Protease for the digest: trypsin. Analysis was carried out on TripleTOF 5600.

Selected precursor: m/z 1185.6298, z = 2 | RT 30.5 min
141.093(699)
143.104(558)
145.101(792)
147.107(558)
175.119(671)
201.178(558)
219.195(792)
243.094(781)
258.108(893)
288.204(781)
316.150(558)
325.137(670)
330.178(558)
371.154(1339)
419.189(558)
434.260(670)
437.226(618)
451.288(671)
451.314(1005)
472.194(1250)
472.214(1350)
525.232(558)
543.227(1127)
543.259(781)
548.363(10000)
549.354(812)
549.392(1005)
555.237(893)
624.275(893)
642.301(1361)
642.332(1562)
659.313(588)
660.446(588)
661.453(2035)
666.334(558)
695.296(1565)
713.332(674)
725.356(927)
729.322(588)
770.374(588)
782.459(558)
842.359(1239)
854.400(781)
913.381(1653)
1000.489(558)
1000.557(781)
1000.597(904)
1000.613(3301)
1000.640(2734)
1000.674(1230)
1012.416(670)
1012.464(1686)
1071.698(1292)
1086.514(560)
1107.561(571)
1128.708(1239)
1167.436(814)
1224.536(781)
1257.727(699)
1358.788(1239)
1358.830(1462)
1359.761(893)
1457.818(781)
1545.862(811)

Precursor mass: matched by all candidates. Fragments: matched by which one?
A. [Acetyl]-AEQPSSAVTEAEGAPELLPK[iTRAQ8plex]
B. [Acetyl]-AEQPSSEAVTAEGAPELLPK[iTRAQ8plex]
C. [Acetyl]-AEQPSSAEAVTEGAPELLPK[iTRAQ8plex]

Answer: C
Matched b and y ions stand at 11 for A, 11 for B and 14 for C.

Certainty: 99%
Peak labels: 243.094 b2, 258.108 internal-EQ, 371.154 b3, 451.314 y1, 548.363 y2, 555.237 b5, 661.453 y3, 695.296 b7-H2O, 842.359 b8, 913.381 b9, 1000.557 y17(2+), 1000.640 y6, 1012.464 b10, 1128.708 y8, 1224.536 b12-H2O, 1257.727 y9, 1358.788 y10